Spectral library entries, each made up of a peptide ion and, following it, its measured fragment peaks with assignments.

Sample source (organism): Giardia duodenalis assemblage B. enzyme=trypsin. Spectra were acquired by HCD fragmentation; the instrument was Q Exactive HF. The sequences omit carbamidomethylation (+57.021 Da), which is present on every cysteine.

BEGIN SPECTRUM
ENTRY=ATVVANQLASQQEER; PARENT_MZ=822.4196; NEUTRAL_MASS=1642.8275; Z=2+
mass/charge	rel_int	ion
120.081	8
129.102	9
155.081	8	b2-H2O
171.149	11
173.092	16	b2
175.119	22	y1
201.087	8
216.861	9
216.895	14
216.916	9
243.108	10	internal-NQ
254.150	86	b3-H2O
272.160	34	b3
302.325	9
304.162	17	y2
325.186	14
343.196	9
343.234	11	a4
356.193	8	internal-NQL
371.228	22	b4
424.255	11	b5-H2O
433.204	8	y3
561.262	13	y4
667.340	8	b7-NH3
684.365	7	b7
689.321	15	y5
776.352	69	y6
779.402	8
805.367	9
847.390	100	y7
960.474	58	y8
1071.505	7	y9-NH3
1088.531	33	y9
1185.537	10	y10-NH3
1202.573	68	y10
1256.565	17
1273.610	87	y11
1372.676	22	y12
1377.719	10
1378.728	14
END SPECTRUM
Conf.: 0.99